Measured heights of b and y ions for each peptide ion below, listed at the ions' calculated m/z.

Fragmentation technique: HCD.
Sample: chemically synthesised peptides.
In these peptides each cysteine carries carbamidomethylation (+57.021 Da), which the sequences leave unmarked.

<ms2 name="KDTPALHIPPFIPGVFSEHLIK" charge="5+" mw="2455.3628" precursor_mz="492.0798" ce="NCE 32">
<ms2>
<p mz="147.113" intensity="290" label="y1"/>
<p mz="244.129" intensity="47" label="b2"/>
<p mz="255.674" intensity="53" label="y4++"/>
<p mz="260.197" intensity="150" label="y2"/>
<p mz="345.177" intensity="43" label="b3"/>
<p mz="373.281" intensity="117" label="y3"/>
<p mz="376.213" intensity="999" label="y10+++"/>
<p mz="382.208" intensity="228" label="b7++"/>
<p mz="437.245" intensity="215" label="y7++"/>
<p mz="438.751" intensity="419" label="b8++"/>
<p mz="486.779" intensity="65" label="y8++"/>
<p mz="487.277" intensity="879" label="b9++"/>
<p mz="510.340" intensity="171" label="y4"/>
<p mz="515.290" intensity="143" label="y9++"/>
<p mz="535.803" intensity="309" label="b10++"/>
<p mz="563.816" intensity="975" label="y10++"/>
<p mz="565.327" intensity="62" label="y15+++"/>
<p mz="609.338" intensity="960" label="b11++"/>
<p mz="626.351" intensity="123" label="b6"/>
<p mz="639.382" intensity="113" label="y5"/>
<p mz="665.880" intensity="62" label="b12++"/>
<p mz="726.414" intensity="349" label="y6"/>
<p mz="763.410" intensity="199" label="b7"/>
<p mz="873.483" intensity="631" label="y7"/>
<p mz="876.494" intensity="907" label="b8"/>
<p mz="972.551" intensity="98" label="y8"/>
<p mz="972.559" intensity="98" label="y17++"/>
<p mz="973.547" intensity="117" label="b9"/>
<p mz="1029.573" intensity="335" label="y9"/>
<p mz="1217.668" intensity="44" label="b11"/>
</ms2>
</ms2>

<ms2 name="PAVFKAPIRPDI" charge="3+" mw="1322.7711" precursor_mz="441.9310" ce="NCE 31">
<ms2>
<p mz="132.102" intensity="23" label="y1"/>
<p mz="169.097" intensity="313" label="b2"/>
<p mz="268.166" intensity="370" label="b3"/>
<p mz="272.168" intensity="44" label="b5++"/>
<p mz="307.687" intensity="224" label="b6++"/>
<p mz="344.182" intensity="48" label="y3"/>
<p mz="355.713" intensity="814" label="y6++"/>
<p mz="356.213" intensity="282" label="b7++"/>
<p mz="391.232" intensity="40" label="y7++"/>
<p mz="415.234" intensity="141" label="b4"/>
<p mz="455.279" intensity="59" label="y8++"/>
<p mz="490.806" intensity="7" label="b9++"/>
<p mz="500.283" intensity="175" label="y4"/>
<p mz="528.814" intensity="54" label="y9++"/>
<p mz="543.329" intensity="67" label="b5"/>
<p mz="578.348" intensity="42" label="y10++"/>
<p mz="596.846" intensity="12" label="b11++"/>
<p mz="613.367" intensity="253" label="y5"/>
<p mz="613.866" intensity="138" label="y11++"/>
<p mz="614.366" intensity="223" label="b6"/>
<p mz="710.420" intensity="999" label="y6"/>
<p mz="711.419" intensity="350" label="b7"/>
<p mz="781.457" intensity="263" label="y7"/>
<p mz="909.552" intensity="50" label="y8"/>
<p mz="1056.620" intensity="21" label="y9"/>
</ms2>
</ms2>

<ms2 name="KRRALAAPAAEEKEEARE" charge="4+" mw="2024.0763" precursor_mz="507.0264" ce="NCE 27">
<ms2>
<p mz="148.060" intensity="399" label="y1"/>
<p mz="304.162" intensity="36" label="y2"/>
<p mz="375.199" intensity="94" label="y3"/>
<p mz="381.193" intensity="150" label="y6++"/>
<p mz="445.714" intensity="488" label="y7++"/>
<p mz="467.560" intensity="860" label="y13+++"/>
<p mz="468.299" intensity="112" label="b9++"/>
<p mz="503.817" intensity="175" label="b10++"/>
<p mz="504.241" intensity="190" label="y4"/>
<p mz="568.338" intensity="999" label="b11++"/>
<p mz="632.860" intensity="553" label="b12++"/>
<p mz="633.001" intensity="101" label="y17+++"/>
<p mz="633.284" intensity="261" label="y5"/>
<p mz="696.907" intensity="56" label="b13++"/>
<p mz="700.836" intensity="120" label="y13++"/>
<p mz="761.379" intensity="63" label="y6"/>
</ms2>
</ms2>

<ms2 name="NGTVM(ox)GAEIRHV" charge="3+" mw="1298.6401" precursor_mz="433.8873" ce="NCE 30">
<ms2>
<p mz="118.086" intensity="513" label="y1"/>
<p mz="172.072" intensity="138" label="b2"/>
<p mz="255.145" intensity="121" label="y2"/>
<p mz="262.669" intensity="221" label="y4++"/>
<p mz="391.219" intensity="463" label="y7++"/>
<p mz="411.246" intensity="320" label="y3"/>
<p mz="464.737" intensity="999" label="y8++"/>
<p mz="514.271" intensity="421" label="y9++"/>
<p mz="524.330" intensity="325" label="y4"/>
<p mz="564.795" intensity="114" label="y10++"/>
<p mz="593.306" intensity="118" label="y11++"/>
<p mz="653.373" intensity="477" label="y5"/>
<p mz="724.410" intensity="109" label="y6"/>
<p mz="781.432" intensity="588" label="y7"/>
<p mz="928.467" intensity="179" label="y8"/>
</ms2>
</ms2>

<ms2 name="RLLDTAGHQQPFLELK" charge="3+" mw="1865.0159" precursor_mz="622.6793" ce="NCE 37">
<ms2>
<p mz="147.113" intensity="449" label="y1"/>
<p mz="260.197" intensity="329" label="y2"/>
<p mz="270.192" intensity="24" label="b2"/>
<p mz="373.726" intensity="25" label="y6++"/>
<p mz="383.277" intensity="45" label="b3"/>
<p mz="389.239" intensity="73" label="y3"/>
<p mz="432.738" intensity="225" label="b8++"/>
<p mz="496.767" intensity="516" label="b9++"/>
<p mz="498.303" intensity="407" label="b4"/>
<p mz="502.324" intensity="74" label="y4"/>
<p mz="560.797" intensity="999" label="b10++"/>
<p mz="570.314" intensity="15" label="y9++"/>
<p mz="599.351" intensity="99" label="b5"/>
<p mz="609.323" intensity="123" label="b11++"/>
<p mz="649.392" intensity="36" label="y5"/>
<p mz="670.388" intensity="133" label="b6"/>
<p mz="682.857" intensity="256" label="b12++"/>
<p mz="727.410" intensity="777" label="b7"/>
<p mz="739.399" intensity="82" label="b13++"/>
<p mz="746.445" intensity="335" label="y6"/>
<p mz="803.920" intensity="66" label="b14++"/>
<p mz="864.469" intensity="342" label="b8"/>
<p mz="874.503" intensity="24" label="y7"/>
<p mz="992.527" intensity="159" label="b9"/>
<p mz="1002.562" intensity="28" label="y8"/>
<p mz="1120.586" intensity="169" label="b10"/>
</ms2>
</ms2>

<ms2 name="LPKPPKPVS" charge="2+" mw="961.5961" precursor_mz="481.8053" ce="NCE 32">
<ms2>
<p mz="106.050" intensity="26" label="y1"/>
<p mz="205.118" intensity="8" label="y2"/>
<p mz="211.144" intensity="85" label="b2"/>
<p mz="302.171" intensity="98" label="y3"/>
<p mz="312.689" intensity="78" label="y6++"/>
<p mz="339.239" intensity="72" label="b3"/>
<p mz="376.737" intensity="60" label="y7++"/>
<p mz="379.750" intensity="13" label="b7++"/>
<p mz="425.263" intensity="176" label="y8++"/>
<p mz="429.284" intensity="35" label="b8++"/>
<p mz="430.266" intensity="17" label="y4"/>
<p mz="436.292" intensity="12" label="b4"/>
<p mz="527.319" intensity="63" label="y5"/>
<p mz="624.372" intensity="999" label="y6"/>
<p mz="661.440" intensity="33" label="b6"/>
<p mz="752.466" intensity="170" label="y7"/>
<p mz="849.519" intensity="101" label="y8"/>
<p mz="857.561" intensity="6" label="b8"/>
</ms2>
</ms2>